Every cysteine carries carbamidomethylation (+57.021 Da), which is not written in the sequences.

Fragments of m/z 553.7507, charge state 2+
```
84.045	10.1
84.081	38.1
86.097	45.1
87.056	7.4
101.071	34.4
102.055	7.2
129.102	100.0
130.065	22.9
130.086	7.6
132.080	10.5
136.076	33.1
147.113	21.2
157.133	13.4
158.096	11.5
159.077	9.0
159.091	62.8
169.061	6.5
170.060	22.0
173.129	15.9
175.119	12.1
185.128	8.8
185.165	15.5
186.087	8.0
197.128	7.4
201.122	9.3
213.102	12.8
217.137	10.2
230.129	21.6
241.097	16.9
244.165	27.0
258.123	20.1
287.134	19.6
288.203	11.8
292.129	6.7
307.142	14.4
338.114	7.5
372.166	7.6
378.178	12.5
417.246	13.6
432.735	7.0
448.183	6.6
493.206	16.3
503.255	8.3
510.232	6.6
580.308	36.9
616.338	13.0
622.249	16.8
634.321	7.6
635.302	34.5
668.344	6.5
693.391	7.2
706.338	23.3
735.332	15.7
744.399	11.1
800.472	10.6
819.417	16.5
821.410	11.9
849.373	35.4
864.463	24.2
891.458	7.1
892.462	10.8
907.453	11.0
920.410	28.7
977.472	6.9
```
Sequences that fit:
* WANLEDACK: 99%
Modifications: only the fixed ones
Molecular formula: C47H71N13O16S
Monoisotopic mass: 1105.4862 Da
Precursor mass error: +0.5 ppm
Explained intensity: 44%
Bonds covered: 8 of 8
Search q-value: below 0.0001
Annotation: 147.11 [y1] | 307.14 [y2] | 378.18 [y3] | 493.21 [y4] | 622.25 [y5] | 735.33 [y6] | 849.37 [y7] | 920.41 [y8] | 258.12 [b2] | 372.17 [b3] | 129.10 [y1-H2O] | 130.09 [y1-NH3] | 230.13 [a2] | 84.05 [Imm-E-H2O] | 84.08 [Imm-K-NH3] | 86.10 [Imm-L/I] | 87.06 [Imm-N] | 102.06 [Imm-E] | 159.09 [Imm-W]

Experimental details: The sample was sourced from Nezara viridula. Enzyme: trypsin. Run on Q Exactive Plus.